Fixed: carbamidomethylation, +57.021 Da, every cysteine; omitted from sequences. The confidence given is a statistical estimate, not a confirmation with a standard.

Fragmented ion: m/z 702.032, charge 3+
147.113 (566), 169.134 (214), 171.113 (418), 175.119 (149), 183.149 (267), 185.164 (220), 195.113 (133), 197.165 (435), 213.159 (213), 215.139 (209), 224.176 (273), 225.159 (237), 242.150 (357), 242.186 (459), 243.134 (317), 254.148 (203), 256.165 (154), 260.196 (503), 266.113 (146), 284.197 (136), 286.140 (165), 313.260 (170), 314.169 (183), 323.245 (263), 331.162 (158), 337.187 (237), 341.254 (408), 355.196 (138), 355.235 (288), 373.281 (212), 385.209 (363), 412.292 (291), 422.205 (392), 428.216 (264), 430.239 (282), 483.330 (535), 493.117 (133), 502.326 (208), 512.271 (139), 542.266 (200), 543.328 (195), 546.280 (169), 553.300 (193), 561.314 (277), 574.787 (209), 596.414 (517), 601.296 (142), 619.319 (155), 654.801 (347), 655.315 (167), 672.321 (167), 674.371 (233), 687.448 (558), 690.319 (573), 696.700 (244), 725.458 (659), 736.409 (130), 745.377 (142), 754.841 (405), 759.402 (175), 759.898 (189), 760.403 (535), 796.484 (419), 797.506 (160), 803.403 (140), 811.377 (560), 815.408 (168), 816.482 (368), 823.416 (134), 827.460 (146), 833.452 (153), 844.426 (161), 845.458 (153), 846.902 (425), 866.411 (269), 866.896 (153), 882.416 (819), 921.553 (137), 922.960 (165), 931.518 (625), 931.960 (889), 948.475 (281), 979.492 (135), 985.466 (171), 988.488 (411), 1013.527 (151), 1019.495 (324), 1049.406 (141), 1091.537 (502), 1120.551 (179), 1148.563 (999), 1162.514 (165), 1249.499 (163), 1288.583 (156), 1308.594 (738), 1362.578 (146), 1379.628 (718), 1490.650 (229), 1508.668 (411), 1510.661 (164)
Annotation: 147.113 [y1 +K] | 260.196 [y2 +L] | 373.281 [y3 +I] | 502.326 [y4 +E] | 687.448 [y6 +GK] | 816.482 [y7 +E] | 931.518 [y8 +D] | 1091.537 [y9 +C] | 546.280 [y9(2+)] | 1148.563 [y10 +G] | 574.787 [y10(2+)] | 1308.594 [y11 +C] | 654.801 [y11(2+)] | 1379.628 [y12 +A] | 690.319 [y12(2+)] | 1508.668 [y13 +E] | 754.841 [y13(2+)] | 811.377 [y14(2+) +L] | 846.902 [y15(2+) +A] | 882.416 [y16(2+) +A] | 931.960 [y17(2+) +V] | 988.488 [y18(2+) +L] | 242.186 [b2 +KL] | 341.254 [b3 +V] | 412.292 [b4 +A] | 483.330 [b5 +A] | 596.414 [b6 +L] | 725.458 [b7 +E] | 796.484 [b8 +A] | 1013.527 [b10 +CG] | 1288.583 [b12 +CD] | 866.411 [b16(2+)] | 922.960 [b17(2+) +I] | 979.492 [b18(2+) +L] | 1490.650 [y13-18] | 224.176 [b2-18] | 225.159 [b2-17] | 323.245 [b3-18] | 313.260 [a3] | 171.113 [int VA] | 185.164 [int LV-28] | 213.159 [int LV] | 215.139 [int LE-28] | 242.150 [int VAA] | 243.134 [int LE] | 256.165 [int AAL] | 284.197 [int LVA] | 314.169 [int ALE] | 355.235 [int LVAA] | 385.209 [int AALE] | 493.117 [int CGCD]
Best hit: KLVAALEACGCDEGKEILK
Match probability: 99%
Modified residues: only the fixed ones | Theoretical neutral mass: 2103.0704 Da | Matched intensity: 67% | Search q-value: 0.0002 | From protein: Pyruvate:ferredoxin oxidoreductase (nifJ, B0MBA7) | Organism: Anaerostipes caccae

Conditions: Organisms in this study: Anaerostipes caccae and Pseudoramibacter alactolyticus. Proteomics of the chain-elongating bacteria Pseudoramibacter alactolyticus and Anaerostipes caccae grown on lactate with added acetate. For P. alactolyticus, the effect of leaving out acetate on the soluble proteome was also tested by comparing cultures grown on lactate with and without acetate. Conditions of this sample: material: cells; time: mid-exponential phase. The digesting enzyme was trypsin. Recorded with HCD fragmentation (instrument: Q Exactive).